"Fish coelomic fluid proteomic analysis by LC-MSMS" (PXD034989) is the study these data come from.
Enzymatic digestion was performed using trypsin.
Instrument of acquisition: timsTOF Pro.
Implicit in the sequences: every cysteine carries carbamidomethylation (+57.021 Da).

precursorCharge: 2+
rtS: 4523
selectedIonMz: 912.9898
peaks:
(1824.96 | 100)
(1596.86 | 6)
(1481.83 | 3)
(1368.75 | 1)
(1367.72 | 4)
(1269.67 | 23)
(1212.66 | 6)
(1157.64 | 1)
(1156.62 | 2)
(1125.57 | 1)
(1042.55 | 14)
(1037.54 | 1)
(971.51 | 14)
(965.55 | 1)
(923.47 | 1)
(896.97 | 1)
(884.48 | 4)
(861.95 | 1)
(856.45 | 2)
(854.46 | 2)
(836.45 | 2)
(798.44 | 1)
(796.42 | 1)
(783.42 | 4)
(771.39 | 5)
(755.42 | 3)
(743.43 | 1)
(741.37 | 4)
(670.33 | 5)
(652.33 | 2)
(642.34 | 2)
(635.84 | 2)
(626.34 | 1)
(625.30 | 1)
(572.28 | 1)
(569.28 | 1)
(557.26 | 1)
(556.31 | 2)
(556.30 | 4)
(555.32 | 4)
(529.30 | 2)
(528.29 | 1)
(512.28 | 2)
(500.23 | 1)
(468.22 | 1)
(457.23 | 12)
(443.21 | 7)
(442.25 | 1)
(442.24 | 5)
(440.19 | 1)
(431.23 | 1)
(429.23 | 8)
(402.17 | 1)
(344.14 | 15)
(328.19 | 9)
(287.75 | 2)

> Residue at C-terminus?
Lysine, written K.

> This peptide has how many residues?
It has 18 residues.

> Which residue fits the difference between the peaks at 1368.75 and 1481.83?
gap=113.08; residue=leucine or isoleucine (L/I); residue mass=113.08

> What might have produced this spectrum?
IDDLVGGLASLSELHASK
Conf.: confident, 99%

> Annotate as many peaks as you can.
442.24 y4
555.32 y5
771.39 y7
884.48 y8
971.51 y9
1042.55 y10
1212.66 y12
1269.67 y13
1368.75 y14
1481.83 y15
1596.86 y16
856.45 y17++
344.14 b3
457.23 b4
556.30 b5
670.33 b7
783.42 b8
854.46 b9
796.42 b16++
626.34 y13-H2O++
652.33 b7-H2O
836.45 b9-H2O
923.47 b10-H2O
429.23 a4
642.34 a7
755.42 a8
1824.96 prec
328.19 internal DLV
443.21 internal DDLV

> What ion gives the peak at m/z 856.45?
The signal at m/z 856.45 corresponds to y17++, namely the last 17 residues (DDLVGGLASLSELHASK), charge 2+.

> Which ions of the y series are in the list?
y4, y5, y7, y8, y9, y10, y12, y13, y14, y15, y16 and y17.

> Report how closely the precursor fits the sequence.
By calculation the m/z is 912.9887, which means an error of +1.2 ppm.

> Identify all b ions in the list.
b3, b4, b5, b7, b8, b9 and b16.